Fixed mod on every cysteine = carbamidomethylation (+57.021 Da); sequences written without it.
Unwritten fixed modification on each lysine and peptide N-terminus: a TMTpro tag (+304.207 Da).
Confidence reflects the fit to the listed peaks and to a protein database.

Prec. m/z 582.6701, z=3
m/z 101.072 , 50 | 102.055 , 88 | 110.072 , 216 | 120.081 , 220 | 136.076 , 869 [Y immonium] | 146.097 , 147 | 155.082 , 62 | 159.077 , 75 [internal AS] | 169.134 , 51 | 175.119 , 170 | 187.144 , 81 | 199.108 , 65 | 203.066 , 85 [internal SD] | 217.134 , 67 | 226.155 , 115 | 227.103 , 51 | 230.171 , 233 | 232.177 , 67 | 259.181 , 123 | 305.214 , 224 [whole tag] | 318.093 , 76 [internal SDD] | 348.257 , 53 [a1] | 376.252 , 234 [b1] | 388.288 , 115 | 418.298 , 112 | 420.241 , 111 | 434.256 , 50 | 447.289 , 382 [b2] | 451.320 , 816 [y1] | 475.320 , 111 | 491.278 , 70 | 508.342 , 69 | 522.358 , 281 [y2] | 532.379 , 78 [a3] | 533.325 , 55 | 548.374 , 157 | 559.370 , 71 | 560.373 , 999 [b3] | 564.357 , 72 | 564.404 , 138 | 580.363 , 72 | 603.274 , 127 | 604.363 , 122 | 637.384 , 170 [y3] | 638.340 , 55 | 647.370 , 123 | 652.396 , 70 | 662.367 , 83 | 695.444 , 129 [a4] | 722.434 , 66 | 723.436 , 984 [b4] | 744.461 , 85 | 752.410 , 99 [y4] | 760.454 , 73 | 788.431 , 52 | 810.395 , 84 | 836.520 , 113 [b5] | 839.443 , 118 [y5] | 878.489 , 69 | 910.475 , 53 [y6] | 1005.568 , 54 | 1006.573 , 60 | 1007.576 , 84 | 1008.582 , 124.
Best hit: AALYLASDDAK (99%)
Formula: C66[13C]14H130N14[15N]4O24
Calculated mass: 1744.9856 Da
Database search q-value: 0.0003
Measured neutral mass: 1744.988 Da
Stretches of unproven order: none

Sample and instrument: This one is from Arabidopsis thaliana. The sample: material: seedlings; medium: MS solid medium. Proteins were cut into peptides with trypsin. Fragmentation: HCD; instrument: Q Exactive HF.